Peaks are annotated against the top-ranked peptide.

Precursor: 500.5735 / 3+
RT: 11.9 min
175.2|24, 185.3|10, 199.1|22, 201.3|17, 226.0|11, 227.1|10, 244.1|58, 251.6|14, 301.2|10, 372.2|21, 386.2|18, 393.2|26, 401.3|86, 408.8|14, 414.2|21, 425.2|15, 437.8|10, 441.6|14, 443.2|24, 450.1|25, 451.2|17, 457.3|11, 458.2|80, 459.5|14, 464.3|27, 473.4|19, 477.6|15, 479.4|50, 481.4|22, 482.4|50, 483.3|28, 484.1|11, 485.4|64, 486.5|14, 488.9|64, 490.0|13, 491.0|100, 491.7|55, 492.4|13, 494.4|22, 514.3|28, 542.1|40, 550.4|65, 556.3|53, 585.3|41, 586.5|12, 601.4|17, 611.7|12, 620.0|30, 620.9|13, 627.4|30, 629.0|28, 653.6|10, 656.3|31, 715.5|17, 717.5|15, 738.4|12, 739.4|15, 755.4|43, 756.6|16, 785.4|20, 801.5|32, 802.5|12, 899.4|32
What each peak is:
| m/z | ion |
|---|---|
| 175.2 | y1 |
| 201.3 | y3++ |
| 244.1 | b2 |
| 301.2 | y5++ |
| 372.2 | b3 |
| 393.2 | b8++ |
| 401.3 | y3 |
| 425.2 | b4-H2O |
| 443.2 | b4 |
| 458.2 | y8++ |
| 491.0 | b10-H2O++ |
| 514.3 | b5 |
| 550.4 | b11++ |
| 585.3 | b6 |
| 586.5 | b6 iso1 |
| 601.4 | y5 |
| 629.0 | y12++ |
| 656.3 | b7 |
| 715.5 | y6 |
| 785.4 | b8 |
| 899.4 | b9 |
Best match: DQQAAAAENVTPER (high)
Calculated mass: 1498.7012 Da
Error: -1.7 ppm
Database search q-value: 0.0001
Protein match: RESC1/2 CYTH-like domain-containing protein (Tb07.22O10.680, Q57XL7)
Protein positions: 35-48
Species: Trypanosoma brucei
Precursor neutral mass: 1498.699 Da

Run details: The sample material stems from Trypanosoma brucei brucei TREU927. Sample conditions: strain: TREU927; material: affinity-purified mitoribosomal small subunit assembly intermediate. Digest: trypsin. Instrument for these spectra: LTQ Orbitrap Elite. Fragment m/z values are accurate only to about 0.5.